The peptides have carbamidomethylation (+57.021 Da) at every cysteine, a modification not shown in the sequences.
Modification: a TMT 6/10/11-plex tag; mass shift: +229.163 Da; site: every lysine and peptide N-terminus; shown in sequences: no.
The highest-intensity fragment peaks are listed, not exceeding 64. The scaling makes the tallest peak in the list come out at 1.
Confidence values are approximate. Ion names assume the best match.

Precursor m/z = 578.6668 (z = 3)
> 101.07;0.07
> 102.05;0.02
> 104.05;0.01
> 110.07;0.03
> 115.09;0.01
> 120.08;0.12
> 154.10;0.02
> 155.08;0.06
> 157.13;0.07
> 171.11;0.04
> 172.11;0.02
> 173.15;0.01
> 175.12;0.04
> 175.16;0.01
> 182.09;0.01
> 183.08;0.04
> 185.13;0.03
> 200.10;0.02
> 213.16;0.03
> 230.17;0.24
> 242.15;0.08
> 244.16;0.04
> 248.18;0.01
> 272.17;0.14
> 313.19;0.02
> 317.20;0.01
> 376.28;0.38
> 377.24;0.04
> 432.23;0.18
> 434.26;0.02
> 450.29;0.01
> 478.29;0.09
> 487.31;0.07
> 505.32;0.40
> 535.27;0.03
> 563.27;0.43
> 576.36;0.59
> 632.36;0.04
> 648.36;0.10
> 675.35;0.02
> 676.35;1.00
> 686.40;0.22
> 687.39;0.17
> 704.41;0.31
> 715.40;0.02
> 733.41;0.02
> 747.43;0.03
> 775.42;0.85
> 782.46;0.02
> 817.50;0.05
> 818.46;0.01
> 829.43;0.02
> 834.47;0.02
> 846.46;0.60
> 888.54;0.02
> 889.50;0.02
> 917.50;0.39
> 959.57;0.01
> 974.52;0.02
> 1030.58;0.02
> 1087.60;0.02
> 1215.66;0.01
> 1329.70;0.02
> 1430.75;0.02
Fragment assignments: b4 = 676.35 | b5 = 775.42 | b6 = 846.46 | y3 = 576.36 | b3 = 563.27 | y2 = 505.32 | b7 = 917.50 | y1 = 376.28 | y4 = 704.41 | whole tag = 230.17 | y4-H2O = 686.40 | b2 = 432.23 | y4-NH3 = 687.39 | a4 = 648.36 | internal IQ = 242.15 | y2-H2O = 487.31 | immonium Q = 101.07 | internal AI-CO = 157.13 | y5 = 817.50 | internal VA = 171.11 | y2-H2O 2+ = 244.16 | a5 = 747.43 | internal AI = 185.13 | a3 = 535.27 | internal AIQ = 313.19 | internal QA = 200.10 | y6 = 888.54 | internal QA-CO = 172.11 | a7 = 889.50 | immonium E = 102.05 | b8 = 1030.58 | b1 = 317.20 | a6 = 818.46 | immonium M = 104.05 | y7 = 959.57
Best candidate: SDMIVAAIQAEK
Probability: 99%
Alternative assignments: -
Modified residues: only the fixed ones
Theoretical neutral mass: 1732.9799 Da
Precursor mass error: -0.8 ppm
Intensity explained: 87%
Cleavages seen: 11 of 11
Species: Homo sapiens
Specificity: one end was not made by the enzyme

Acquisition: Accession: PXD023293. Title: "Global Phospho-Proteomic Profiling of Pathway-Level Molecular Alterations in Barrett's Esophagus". The material is from Homo sapiens. Sample conditions: material: esophageal biopsy; multiplexed: Barrett's esophagus, paired adjacent normal and non-Barrett's control biopsies. Proteins were cut into peptides with trypsin. Measured on Q Exactive HF-X. Peaks come from MaxQuant's processed lists, in which most multiply charged fragments are given as 1+.